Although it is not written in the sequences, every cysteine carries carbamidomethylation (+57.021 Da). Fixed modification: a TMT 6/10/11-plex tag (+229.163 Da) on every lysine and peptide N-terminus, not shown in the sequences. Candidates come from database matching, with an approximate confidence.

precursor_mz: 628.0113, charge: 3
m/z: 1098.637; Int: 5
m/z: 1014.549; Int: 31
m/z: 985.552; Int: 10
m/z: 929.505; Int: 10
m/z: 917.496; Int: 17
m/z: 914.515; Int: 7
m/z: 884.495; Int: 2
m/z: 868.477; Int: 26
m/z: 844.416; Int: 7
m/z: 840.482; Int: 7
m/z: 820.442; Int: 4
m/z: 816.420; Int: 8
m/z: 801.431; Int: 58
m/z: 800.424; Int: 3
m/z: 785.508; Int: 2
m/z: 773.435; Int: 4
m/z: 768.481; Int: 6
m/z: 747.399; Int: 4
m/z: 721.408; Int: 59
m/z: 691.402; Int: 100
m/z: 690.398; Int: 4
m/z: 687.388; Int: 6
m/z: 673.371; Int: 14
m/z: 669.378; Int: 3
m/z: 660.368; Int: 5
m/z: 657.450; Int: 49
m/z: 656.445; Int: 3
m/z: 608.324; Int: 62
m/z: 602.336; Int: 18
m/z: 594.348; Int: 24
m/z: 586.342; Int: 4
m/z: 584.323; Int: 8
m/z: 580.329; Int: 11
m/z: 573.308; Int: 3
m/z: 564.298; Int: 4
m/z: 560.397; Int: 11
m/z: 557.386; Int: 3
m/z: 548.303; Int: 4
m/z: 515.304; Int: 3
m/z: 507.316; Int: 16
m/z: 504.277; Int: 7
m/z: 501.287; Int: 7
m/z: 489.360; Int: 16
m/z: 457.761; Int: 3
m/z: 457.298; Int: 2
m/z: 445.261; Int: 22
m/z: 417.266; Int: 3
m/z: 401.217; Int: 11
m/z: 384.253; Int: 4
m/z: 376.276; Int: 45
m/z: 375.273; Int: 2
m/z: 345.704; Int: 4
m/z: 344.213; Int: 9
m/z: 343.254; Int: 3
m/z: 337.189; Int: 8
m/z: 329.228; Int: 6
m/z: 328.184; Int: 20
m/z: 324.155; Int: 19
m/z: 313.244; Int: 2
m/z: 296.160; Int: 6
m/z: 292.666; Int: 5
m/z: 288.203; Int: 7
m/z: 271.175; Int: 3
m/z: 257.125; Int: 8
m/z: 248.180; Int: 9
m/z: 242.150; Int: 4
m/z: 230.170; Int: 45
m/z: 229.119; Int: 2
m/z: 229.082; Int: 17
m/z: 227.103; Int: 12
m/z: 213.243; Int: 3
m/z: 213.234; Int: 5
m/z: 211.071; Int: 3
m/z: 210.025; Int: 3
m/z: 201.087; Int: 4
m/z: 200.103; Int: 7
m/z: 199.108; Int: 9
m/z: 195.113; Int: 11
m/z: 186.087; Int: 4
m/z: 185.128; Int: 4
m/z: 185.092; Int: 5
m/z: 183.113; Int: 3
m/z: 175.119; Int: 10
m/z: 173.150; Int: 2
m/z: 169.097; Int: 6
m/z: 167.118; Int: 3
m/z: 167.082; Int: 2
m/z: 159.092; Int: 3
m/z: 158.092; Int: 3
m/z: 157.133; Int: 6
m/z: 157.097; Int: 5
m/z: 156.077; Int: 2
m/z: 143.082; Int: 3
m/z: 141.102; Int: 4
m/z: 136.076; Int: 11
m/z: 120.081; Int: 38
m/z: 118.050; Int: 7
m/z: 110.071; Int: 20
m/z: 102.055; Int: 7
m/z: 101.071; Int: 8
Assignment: NTYIFPPEPSMK
Confidence: 0.99
Chemical formula: C82[13C]8H138N16[15N]2O23S | Calculated monoisotopic mass: 1881.0112 Da | Matched intensity: 53% | Cleavages seen: 11 of 11 | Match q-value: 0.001
Peak assignments: {"102.055": "immonium E", "120.081": "immonium F", "136.076": "immonium Y", "157.097": "internal-PS-CO", "167.082": "internal-PS-H2O", "167.118": "internal-PP-CO", "185.092": "internal-PS", "195.113": "internal-PP", "199.108": "internal-PE-CO", "227.103": "internal-PE", "230.170": "whole tag", "324.155": "internal-PPE", "344.213": "b1+", "376.276": "y1+", "417.266": "a2+", "445.261": "b2+", "507.316": "y2+", "580.329": "a3+", "594.348": "y3+", "608.324": "b3+", "691.402": "y4+", "721.408": "b4+", "820.442": "y5+", "840.482": "a5+", "868.477": "b5+", "917.496": "y6+", "1014.549": "y7+"}

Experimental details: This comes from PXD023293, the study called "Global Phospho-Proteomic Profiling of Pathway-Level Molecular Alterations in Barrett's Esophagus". Material from Homo sapiens was analysed. Experimental condition: material: esophageal biopsy; multiplexed: Barrett's esophagus, paired adjacent normal and non-Barrett's control biopsies. Digestion enzyme: trypsin. Source instrument: Q Exactive HF-X. Fragment m/z values are singly charged equivalents where a charge could be assigned, and as recorded otherwise.